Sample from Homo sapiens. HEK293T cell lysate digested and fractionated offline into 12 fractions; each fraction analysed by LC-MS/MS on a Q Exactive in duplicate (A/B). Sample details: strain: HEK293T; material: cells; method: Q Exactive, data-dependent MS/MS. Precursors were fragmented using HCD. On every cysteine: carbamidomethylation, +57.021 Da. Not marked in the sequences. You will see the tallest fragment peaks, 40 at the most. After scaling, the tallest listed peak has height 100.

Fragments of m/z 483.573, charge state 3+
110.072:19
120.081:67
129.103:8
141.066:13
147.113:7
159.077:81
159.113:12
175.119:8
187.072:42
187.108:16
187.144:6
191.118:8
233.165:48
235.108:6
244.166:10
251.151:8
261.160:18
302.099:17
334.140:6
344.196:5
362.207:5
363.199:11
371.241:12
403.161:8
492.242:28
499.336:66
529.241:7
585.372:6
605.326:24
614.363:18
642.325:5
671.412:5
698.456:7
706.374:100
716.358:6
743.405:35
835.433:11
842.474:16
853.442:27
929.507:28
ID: DADAFSVEDPVRK (prob. 99%)
Elemental formula: C62H97N17O23; Calculated mass: 1447.6943 Da; Intensity explained: 53%; Backbone bonds with an ion: 8 of 12; Source protein: Eukaryotic translation initiation factor 3 subunit J (EIF3J, O75822); Protein positions: 15-27; Protein's organism: Homo sapiens; Residues whose order the peaks leave open: D1-A2, A4-F5, P10-R12
Fragment assignments: y1 +K (147.11) | y4 +PVR (499.34) | y5 +D (614.36) | y6 +E (743.41) | y7 +V (842.47) | y8 +S (929.51) | b2 +DA (187.07) | b3 +D (302.10) | y1-H2O (129.10) | y6-H2O^2 (363.20) | a2 (159.08) | internal SV-CO (159.11) | internal SV (187.11) | internal FS (235.11) | internal DAF (334.14) | Imm-F (120.08)